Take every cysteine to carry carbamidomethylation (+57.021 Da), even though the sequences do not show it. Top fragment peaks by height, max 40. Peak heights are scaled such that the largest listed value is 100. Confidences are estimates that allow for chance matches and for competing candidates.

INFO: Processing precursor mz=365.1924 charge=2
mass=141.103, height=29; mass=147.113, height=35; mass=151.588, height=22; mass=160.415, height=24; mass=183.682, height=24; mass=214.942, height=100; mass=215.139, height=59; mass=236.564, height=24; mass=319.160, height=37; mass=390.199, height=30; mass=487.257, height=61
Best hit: IEPAGDK
Confidence: very high
PTMs: none
Molecular formula: C31H52N8O12
Monoisotopic mass: 728.3705 Da
Precursor mass error: -0.3 ppm
Explained intensity: 50%
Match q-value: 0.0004
Measured neutral mass: 728.370 Da
Order taken from the database: I1-E2, G5-D6
Annotated peaks:
m/z 147.113: y1
m/z 215.139: a2
m/z 319.160: y3
m/z 390.199: y4
m/z 487.257: y5

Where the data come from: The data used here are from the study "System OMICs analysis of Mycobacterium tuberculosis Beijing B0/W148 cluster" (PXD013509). Sample source (organism): Mycobacterium tuberculosis. Experimental condition: material: cells; medium: Middlebrook 7H9 with OADC; extract: whole-cell lysate, in-gel trypsin digest. Peptides were produced with trypsin as the protease. Acquired on Q Exactive.